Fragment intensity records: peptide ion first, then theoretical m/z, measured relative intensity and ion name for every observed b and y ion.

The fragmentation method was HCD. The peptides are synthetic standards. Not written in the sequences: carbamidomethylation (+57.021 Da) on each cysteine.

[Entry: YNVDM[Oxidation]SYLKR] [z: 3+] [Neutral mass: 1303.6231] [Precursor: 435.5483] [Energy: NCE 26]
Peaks
175.119 [100] "y1+", 278.114 [310] "b2+", 290.184 [10] "y4++", 303.214 [60] "y2+", 333.700 [30] "y5++"
377.182 [20] "b3+", 407.218 [310] "y6++", 416.298 [100] "y3+", 464.731 [620] "y7++", 514.266 [1000] "y8++"
571.287 [860] "y9++", 579.361 [70] "y4+", 666.393 [130] "y5+", 813.429 [60] "y6+", 928.456 [150] "y7+"
END

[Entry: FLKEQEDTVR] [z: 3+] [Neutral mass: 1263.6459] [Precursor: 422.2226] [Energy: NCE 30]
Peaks
175.119 [290] "y1+", 261.160 [90] "b2+", 274.187 [180] "y2+", 375.235 [540] "y3+", 490.262 [570] "y4+"
502.754 [1000] "y8++", 518.297 [50] "b4+", 559.296 [480] "y9++", 619.305 [310] "y5+", 646.356 [50] "b5+"
747.363 [370] "y6+", 876.406 [780] "y7+"
END

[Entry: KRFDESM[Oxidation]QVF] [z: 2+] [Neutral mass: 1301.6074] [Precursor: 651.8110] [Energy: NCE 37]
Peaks
166.086 [660] "y1+", 265.155 [245] "y2+", 285.203 [151] "b2+", 382.190 [189] "b6++", 455.708 [472] "b7++"
519.737 [547] "b8++", 547.299 [1000] "b4+", 569.271 [38] "b9++", 676.341 [755] "b5+", 763.373 [660] "b6+"
910.409 [943] "b7+", 1038.467 [547] "b8+"
END

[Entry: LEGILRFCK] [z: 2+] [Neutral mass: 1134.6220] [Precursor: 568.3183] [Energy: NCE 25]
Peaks
147.113 [130] "y1+", 243.134 [550] "b2+", 300.155 [230] "b3+", 307.143 [80] "y2+", 413.239 [110] "b4+"
418.744 [20] "y6++", 447.255 [840] "y7++", 454.212 [60] "y3+", 495.266 [30] "b8++", 511.776 [470] "y8++"
526.324 [10] "b5+", 610.313 [150] "y4+", 682.425 [90] "b6+", 723.397 [480] "y5+", 829.493 [80] "b7+"
836.481 [70] "y6+", 893.503 [1000] "y7+", 989.524 [150] "b8+", 1022.545 [160] "y8+"
END

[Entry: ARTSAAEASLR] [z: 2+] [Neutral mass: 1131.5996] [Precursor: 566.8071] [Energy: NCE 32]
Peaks
175.119 [780] "y1+", 228.146 [280] "b2+", 288.203 [40] "y2+", 329.193 [30] "b3+", 344.175 [40] "b7++"
375.235 [60] "y3+", 379.693 [110] "b8++", 423.209 [40] "b9++", 446.272 [680] "y4+", 487.262 [80] "b5+"
531.289 [70] "y10++", 558.299 [780] "b6+", 575.315 [200] "y5+", 646.352 [390] "y6+", 687.342 [630] "b7+"
717.389 [270] "y7+", 758.379 [270] "b8+", 804.421 [460] "y8+", 845.411 [480] "b9+", 905.469 [1000] "y9+"
958.495 [370] "b10+"
END

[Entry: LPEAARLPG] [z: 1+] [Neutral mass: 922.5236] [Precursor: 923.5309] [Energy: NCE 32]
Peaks
173.092 [130] "y2+", 211.144 [130] "b2+", 340.187 [130] "b3+", 411.224 [120] "b4+", 482.261 [80] "b5+"
584.352 [600] "y6+", 638.362 [1000] "b6+", 713.394 [110] "y7+", 751.446 [260] "b7+"
END

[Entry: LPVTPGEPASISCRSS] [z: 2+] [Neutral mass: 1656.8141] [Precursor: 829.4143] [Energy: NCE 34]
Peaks
211.144 [390] "b2+", 310.213 [150] "b3+", 349.183 [20] "y3+", 411.260 [260] "b4+", 482.729 [70] "y9++"
509.214 [30] "y4+", 596.246 [110] "y5+", 624.288 [170] "y12++", 674.812 [80] "y13++", 694.377 [20] "b7+"
709.330 [40] "y6+", 772.872 [20] "y15++", 796.362 [90] "y7+", 867.399 [50] "y8+", 964.452 [720] "y9+"
1093.494 [40] "y10+", 1150.516 [130] "y11+", 1247.568 [1000] "y12+", 1348.616 [190] "y13+", 1447.685 [90] "y14+"
1544.737 [10] "y15+"
END

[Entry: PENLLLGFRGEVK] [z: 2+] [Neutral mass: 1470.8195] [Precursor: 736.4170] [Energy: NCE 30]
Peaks
147.113 [180] "y1+", 227.103 [330] "b2+", 246.181 [290] "y2+", 341.146 [700] "b3+", 432.245 [60] "y4+"
454.230 [610] "b4+", 509.806 [20] "y9++", 549.309 [20] "b10++", 566.348 [20] "y10++", 567.314 [340] "b5+"
588.346 [60] "y5+", 613.830 [160] "b11++", 623.369 [260] "y11++", 663.364 [160] "b12++", 680.398 [140] "b6+"
687.891 [150] "y12++", 735.415 [120] "y6+", 737.419 [10] "b7+", 792.436 [970] "y7+", 905.520 [1000] "y8+"
1018.604 [710] "y9+", 1040.589 [50] "b9+", 1097.610 [20] "b10+", 1131.688 [170] "y10+", 1226.653 [320] "b11+"
1245.731 [340] "y11+", 1325.721 [120] "b12+", 1374.774 [80] "y12+"
END

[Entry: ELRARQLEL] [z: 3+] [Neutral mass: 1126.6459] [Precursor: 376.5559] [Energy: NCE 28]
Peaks
132.102 [430] "y1+", 243.134 [150] "b2+", 313.690 [80] "b5++", 377.720 [320] "b6++", 399.235 [10] "b3+"
434.262 [470] "b7++", 443.267 [20] "y7++", 498.783 [1000] "b8++", 626.373 [30] "b5+"
END

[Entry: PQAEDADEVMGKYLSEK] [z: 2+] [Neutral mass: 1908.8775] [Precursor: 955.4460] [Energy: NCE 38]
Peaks
147.113 [140] "y1+", 226.119 [1000] "b2+", 276.155 [70] "y2+", 297.156 [380] "b3+", 363.187 [350] "y3+"
426.198 [220] "b4+", 476.271 [180] "y4+", 541.225 [170] "b5+", 612.262 [30] "b6+", 639.335 [220] "y5+"
727.289 [100] "b7+", 767.430 [70] "y6+", 824.451 [200] "y7+", 856.332 [30] "b8+", 955.492 [290] "y8+"
1054.560 [110] "y9+", 1183.603 [70] "y10+", 1298.630 [20] "y11+", 1369.667 [60] "y12+", 1484.694 [30] "y13+"
END